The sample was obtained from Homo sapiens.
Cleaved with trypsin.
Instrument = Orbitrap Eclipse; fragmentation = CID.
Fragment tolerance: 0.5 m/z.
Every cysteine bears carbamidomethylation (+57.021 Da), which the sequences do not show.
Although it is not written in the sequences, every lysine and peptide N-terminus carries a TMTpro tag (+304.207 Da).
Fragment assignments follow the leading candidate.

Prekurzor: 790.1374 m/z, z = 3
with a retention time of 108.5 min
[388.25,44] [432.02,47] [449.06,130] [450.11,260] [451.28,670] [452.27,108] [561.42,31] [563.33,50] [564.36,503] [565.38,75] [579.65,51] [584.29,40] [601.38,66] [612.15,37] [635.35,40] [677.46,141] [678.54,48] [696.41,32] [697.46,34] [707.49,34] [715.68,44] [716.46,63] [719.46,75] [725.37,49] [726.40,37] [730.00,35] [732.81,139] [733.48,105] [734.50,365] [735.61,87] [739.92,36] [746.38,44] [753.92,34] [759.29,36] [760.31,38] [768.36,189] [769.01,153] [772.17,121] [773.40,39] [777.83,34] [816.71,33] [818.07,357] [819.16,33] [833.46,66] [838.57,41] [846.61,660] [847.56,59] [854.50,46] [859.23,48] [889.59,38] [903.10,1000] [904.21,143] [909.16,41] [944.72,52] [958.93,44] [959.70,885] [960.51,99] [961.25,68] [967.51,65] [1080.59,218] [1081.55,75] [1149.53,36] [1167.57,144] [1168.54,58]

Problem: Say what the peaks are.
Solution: {"903.10": "b15 2+", "959.70": "b16 2+", "451.28": "y1", "846.61": "b14 2+", "564.36": "y2", "734.50": "y4", "818.07": "b13 2+", "1080.59": "b7", "768.36": "b12 2+", "1167.57": "b8", "677.46": "y3", "732.81": "b11 2+", "452.27": "y1 13C", "735.61": "y4 13C", "1081.55": "b7 13C", "565.38": "y2 13C", "833.46": "y5", "601.38": "y9 2+", "967.51": "b6", "716.46": "y4-H2O", "1168.54": "b8 13C", "678.54": "y3 13C", "854.50": "b5", "584.29": "b8 2+", "707.49": "b4", "697.46": "b10 2+"}

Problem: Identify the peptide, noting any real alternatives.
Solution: SLDSFLLSPEAAVGLLK
Certainty: 99%
Close rivals: none

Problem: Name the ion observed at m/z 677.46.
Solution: m/z 677.46 is assigned as y3, that is, the last 3 residues (LLK), charge 1+.

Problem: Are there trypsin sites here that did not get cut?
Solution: None.

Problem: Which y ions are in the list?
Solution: y1, y2, y3, y4, y5 and y9.

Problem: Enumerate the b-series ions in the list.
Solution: b4, b5, b6, b7, b8, b10, b11, b12, b13, b14, b15 and b16.